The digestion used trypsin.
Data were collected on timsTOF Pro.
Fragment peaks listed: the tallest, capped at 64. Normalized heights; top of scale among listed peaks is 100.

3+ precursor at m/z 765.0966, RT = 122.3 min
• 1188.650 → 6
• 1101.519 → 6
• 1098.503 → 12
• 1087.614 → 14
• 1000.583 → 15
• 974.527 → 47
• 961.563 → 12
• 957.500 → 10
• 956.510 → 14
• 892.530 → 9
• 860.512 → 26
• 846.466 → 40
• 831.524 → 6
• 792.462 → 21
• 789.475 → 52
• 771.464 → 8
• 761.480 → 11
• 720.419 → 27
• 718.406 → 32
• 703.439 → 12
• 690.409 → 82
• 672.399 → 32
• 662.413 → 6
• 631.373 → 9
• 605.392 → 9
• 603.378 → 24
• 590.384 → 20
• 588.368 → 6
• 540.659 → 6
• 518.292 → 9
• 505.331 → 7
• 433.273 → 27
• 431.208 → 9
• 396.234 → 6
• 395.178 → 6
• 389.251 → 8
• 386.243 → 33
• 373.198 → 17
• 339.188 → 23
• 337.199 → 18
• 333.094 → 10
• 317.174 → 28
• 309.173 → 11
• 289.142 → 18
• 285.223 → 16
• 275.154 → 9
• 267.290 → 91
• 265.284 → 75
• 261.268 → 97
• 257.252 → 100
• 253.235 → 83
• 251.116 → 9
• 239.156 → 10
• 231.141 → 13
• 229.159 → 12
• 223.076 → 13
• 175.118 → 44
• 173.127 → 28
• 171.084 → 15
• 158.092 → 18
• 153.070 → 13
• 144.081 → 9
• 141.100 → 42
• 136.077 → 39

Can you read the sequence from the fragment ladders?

Neutral mass 2292.268 Da (precursor m/z 765.0966, 3+).

y series, reading in from the C-terminus, initial value water plus a proton (19.018):
y1 175.118: +156.100 = R
y3 389.251: +214.133 = a gap that may be L/I + T (this step gives no order)
y4 518.292: +129.041 = E
y5 631.373: +113.081 = L/I
y6 718.406: +87.033 = S
y7 846.466: +128.060 = Q
y8 974.527: +128.061 = Q
y9 1087.614: +113.087 = L/I
y10 1188.650: +101.036 = T
Delta mass, final y ion to intact peptide (MH+): 1104.63 = a gap (residues unknown)

The b series is read from the N-terminus and starts from a proton (1.007):
b1 433.273: +432.266 = Q with the terminal +304.21
b3 603.378: +170.105 = a gap that may be A + V, or G + L/I (this step gives no order)
b4 690.409: +87.031 = S
b5 789.475: +99.066 = V
b6 860.512: +71.037 = A
b7 961.563: +101.051 = T

Across the two ladders, b 961.563 to the complement of y 1188.650: 144.07 = a gap that may be G + S (this step gives no order)

That gives [TMTpro]-Q[170.105 Da]SVAT[144.07 Da]TLQQSLE[214.133 Da]R; these steps do not settle the rest. I and L are not distinguished.

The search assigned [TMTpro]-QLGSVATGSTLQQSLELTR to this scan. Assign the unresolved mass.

170.105: LG, 170.106 by calculation
144.07: GS, 144.053 by calculation
214.133: LT, 214.132 by calculation
Total: 2292.261 Da calculated, 2292.268 Da from the precursor.

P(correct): 0.99
Peaks accounted for: y1-NH3 (158.092), y1 (175.118), y3 (389.251), b1 (433.273), y4 (518.292), b3 (603.378), y5 (631.373), a4 (662.413), b4-H2O (672.399), b4 (690.409), y6 (718.406), a5 (761.480), b5-H2O (771.464), b5 (789.475), y7 (846.466), b6 (860.512), y8-H2O (956.510), y8-NH3 (957.500), b7 (961.563), y8 (974.527), b8-H2O (1000.583), y9 (1087.614), y10 (1188.650)